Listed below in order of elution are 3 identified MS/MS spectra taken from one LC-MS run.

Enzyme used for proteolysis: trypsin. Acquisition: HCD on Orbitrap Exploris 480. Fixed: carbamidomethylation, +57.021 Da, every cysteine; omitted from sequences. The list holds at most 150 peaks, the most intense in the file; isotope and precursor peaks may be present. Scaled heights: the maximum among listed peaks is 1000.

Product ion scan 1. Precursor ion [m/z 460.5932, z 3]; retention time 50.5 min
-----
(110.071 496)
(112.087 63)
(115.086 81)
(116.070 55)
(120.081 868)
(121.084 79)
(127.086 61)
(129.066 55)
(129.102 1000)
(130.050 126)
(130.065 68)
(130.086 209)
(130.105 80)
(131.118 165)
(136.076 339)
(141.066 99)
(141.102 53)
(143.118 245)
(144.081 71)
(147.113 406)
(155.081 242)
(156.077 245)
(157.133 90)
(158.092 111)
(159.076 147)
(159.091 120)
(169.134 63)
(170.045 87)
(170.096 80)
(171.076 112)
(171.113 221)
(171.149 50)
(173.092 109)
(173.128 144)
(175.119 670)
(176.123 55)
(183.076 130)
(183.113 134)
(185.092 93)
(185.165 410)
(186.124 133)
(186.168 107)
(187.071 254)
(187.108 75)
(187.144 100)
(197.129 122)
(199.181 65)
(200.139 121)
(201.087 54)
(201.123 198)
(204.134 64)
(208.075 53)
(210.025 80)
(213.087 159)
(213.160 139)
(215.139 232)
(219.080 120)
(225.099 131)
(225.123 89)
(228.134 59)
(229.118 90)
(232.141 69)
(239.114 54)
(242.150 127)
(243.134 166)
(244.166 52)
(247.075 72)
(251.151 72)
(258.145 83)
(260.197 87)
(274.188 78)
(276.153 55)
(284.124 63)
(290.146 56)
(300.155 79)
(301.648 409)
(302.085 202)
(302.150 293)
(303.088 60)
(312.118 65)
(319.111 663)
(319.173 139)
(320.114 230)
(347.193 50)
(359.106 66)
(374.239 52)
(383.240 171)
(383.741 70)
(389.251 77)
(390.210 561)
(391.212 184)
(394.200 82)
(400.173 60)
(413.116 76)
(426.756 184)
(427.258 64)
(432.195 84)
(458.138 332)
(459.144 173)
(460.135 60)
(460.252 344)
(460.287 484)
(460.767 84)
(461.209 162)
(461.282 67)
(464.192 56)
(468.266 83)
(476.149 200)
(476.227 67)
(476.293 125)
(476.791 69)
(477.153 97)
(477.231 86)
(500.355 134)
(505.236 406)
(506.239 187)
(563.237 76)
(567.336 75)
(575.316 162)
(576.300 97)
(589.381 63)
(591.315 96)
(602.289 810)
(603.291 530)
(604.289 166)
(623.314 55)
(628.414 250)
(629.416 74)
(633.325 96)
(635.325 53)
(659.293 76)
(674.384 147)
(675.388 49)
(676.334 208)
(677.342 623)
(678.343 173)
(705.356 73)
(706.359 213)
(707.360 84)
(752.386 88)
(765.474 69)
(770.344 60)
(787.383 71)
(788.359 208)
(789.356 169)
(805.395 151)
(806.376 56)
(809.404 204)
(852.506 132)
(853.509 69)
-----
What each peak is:
| m/z | ion |
|---|---|
| 110.071 | Imm-H |
| 112.087 | Imm-R-NH3 |
| 158.092 | y1-NH3+ |
| 173.092 | a2+ |
| 175.119 | y1+ |
| 176.123 | y1+ isotope |
| 183.076 | b2-H2O+ |
| 201.087 | b2+ |
| 274.188 | y2+ |
| 312.118 | b3-H2O+ |
| 383.240 | y6++ |
| 383.741 | y6++ isotope |
| 426.756 | y7++ |
| 427.258 | y7++ isotope |
| 432.195 | b8-NH3++ |
| 476.293 | y8++ |
| 476.791 | y8++ isotope |
| 500.355 | y4+ |
| 628.414 | y5+ |
| 629.416 | y5+ isotope |
| 765.474 | y6+ |
| 852.506 | y7+ |
| 853.509 | y7+ isotope |
Best candidate: EAEVVSHQLLVR (very likely, 95%)
Modified residues: none

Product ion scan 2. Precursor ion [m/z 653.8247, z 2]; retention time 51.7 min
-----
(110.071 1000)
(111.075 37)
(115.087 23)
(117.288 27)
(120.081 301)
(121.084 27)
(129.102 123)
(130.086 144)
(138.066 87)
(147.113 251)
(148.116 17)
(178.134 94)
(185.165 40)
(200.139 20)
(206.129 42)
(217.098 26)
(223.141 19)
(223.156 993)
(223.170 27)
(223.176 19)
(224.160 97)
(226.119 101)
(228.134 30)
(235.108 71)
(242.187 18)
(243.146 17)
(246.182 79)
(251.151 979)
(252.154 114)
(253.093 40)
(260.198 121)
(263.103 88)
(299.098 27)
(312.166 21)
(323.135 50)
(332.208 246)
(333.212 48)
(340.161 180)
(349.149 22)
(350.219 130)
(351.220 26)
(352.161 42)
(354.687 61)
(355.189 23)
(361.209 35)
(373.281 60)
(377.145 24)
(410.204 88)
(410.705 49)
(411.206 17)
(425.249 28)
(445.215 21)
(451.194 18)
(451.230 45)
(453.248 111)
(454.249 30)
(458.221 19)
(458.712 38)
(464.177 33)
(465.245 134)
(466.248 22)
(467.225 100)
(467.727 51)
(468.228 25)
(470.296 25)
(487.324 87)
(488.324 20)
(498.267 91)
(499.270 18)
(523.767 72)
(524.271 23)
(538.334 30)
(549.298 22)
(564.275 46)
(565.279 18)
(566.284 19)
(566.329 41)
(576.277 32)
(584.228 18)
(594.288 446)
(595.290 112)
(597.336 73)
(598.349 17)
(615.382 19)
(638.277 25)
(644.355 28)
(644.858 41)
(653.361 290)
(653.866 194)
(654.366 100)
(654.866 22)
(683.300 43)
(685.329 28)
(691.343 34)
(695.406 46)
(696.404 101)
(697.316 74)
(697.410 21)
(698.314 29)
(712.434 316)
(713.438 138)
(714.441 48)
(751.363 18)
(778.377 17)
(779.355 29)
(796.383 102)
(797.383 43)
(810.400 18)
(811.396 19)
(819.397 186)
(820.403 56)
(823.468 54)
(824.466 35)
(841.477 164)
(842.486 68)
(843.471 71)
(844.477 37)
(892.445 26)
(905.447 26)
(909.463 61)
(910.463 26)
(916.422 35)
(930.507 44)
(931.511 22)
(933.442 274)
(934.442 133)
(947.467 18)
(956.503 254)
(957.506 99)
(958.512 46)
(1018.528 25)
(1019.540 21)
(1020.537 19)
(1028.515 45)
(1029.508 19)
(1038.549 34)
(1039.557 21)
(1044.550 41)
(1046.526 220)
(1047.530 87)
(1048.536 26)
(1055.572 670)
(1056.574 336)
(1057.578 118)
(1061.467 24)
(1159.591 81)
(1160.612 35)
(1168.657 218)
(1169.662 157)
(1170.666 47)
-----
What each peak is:
| m/z | ion |
|---|---|
| 110.071 | Imm-H |
| 111.075 | Imm-H isotope |
| 120.081 | Imm-F |
| 121.084 | Imm-F isotope |
| 129.102 | y1-H2O+ |
| 130.086 | y1-NH3+ |
| 147.113 | y1+ |
| 148.116 | y1+ isotope |
| 235.108 | a2+ |
| 246.182 | y2+ |
| 263.103 | b2+ |
| 349.149 | a3+ |
| 352.161 | internal-VHD |
| 361.209 | y3+ |
| 377.145 | b3+ |
| 451.230 | internal-VVHD |
| 464.177 | b4+ |
| 498.267 | y4+ |
| 499.270 | y4+ isotope |
| 597.336 | y5+ |
| 696.404 | y6+ |
| 697.410 | y6+ isotope |
| 843.471 | y7+ |
| 844.477 | y7+ isotope |
| 930.507 | y8+ |
| 931.511 | y8+ isotope |
| 1044.550 | y9+ |
| 1061.467 | b9+ |
Best candidate: FDNSFVVHDVK (near certain, 99%)
Modified residues: none

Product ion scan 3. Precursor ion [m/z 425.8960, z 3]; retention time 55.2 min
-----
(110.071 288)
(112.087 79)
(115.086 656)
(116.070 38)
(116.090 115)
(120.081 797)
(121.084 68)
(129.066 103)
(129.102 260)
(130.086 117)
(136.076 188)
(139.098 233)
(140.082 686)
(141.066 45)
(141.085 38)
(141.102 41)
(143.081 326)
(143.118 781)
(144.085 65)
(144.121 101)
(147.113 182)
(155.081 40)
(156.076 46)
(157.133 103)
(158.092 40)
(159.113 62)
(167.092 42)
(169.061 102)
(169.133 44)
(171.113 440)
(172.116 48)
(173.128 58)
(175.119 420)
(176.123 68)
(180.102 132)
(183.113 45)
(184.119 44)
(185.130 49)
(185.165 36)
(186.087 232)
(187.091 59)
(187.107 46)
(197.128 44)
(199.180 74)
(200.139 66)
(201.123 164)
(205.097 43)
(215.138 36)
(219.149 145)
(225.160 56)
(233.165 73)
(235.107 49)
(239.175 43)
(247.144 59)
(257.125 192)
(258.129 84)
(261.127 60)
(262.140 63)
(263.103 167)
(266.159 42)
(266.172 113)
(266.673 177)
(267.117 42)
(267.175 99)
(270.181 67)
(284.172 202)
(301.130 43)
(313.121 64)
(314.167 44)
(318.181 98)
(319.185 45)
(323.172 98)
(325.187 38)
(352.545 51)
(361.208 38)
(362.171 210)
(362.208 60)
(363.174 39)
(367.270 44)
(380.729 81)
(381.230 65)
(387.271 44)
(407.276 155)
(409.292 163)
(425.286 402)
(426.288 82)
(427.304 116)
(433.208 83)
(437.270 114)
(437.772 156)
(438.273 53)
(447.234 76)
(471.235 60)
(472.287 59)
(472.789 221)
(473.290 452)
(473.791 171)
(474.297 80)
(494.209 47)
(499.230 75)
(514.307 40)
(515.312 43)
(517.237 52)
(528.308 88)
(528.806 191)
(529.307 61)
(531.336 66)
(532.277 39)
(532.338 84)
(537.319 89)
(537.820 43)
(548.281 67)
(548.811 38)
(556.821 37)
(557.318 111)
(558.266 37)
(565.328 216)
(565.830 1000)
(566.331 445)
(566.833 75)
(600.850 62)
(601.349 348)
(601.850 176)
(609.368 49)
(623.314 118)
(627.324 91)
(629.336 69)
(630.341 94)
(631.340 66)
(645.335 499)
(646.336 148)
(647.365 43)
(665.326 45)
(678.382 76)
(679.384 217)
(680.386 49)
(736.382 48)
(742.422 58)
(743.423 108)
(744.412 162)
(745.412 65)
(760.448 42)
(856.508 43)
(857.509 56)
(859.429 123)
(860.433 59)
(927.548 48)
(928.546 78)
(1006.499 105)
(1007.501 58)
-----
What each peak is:
| m/z | ion |
|---|---|
| 110.071 | Imm-H |
| 120.081 | Imm-F |
| 121.084 | Imm-F isotope |
| 129.102 | y1-H2O+ |
| 130.086 | y1-NH3+ |
| 136.076 | Imm-Y |
| 143.118 | a2+ |
| 144.121 | a2+ isotope |
| 147.113 | y1+ |
| 171.113 | b2+ |
| 172.116 | b2+ isotope |
| 266.159 | y2-H2O+ |
| 270.181 | b3+ |
| 284.172 | y2+ |
| 314.167 | y5-H2O++ |
| 318.181 | internal-AVF |
| 319.185 | internal-AVF isotope |
| 323.172 | y5++ |
| 362.171 | internal-VFD |
| 363.174 | internal-VFD isotope |
| 433.208 | internal-AVFD |
| 447.234 | y3+ |
| 499.230 | internal-PTYH |
| 532.277 | b5+ |
| 548.281 | y4+ |
| 627.324 | y5-H2O+ |
| 645.335 | y5+ |
| 646.336 | y5+ isotope |
| 859.429 | y7+ |
| 860.433 | y7+ isotope |
| 1006.499 | y8+ |
| 1007.501 | y8+ isotope |
Best candidate: VAVFDVPTYHK (near certain, 99%)
Modified residues: none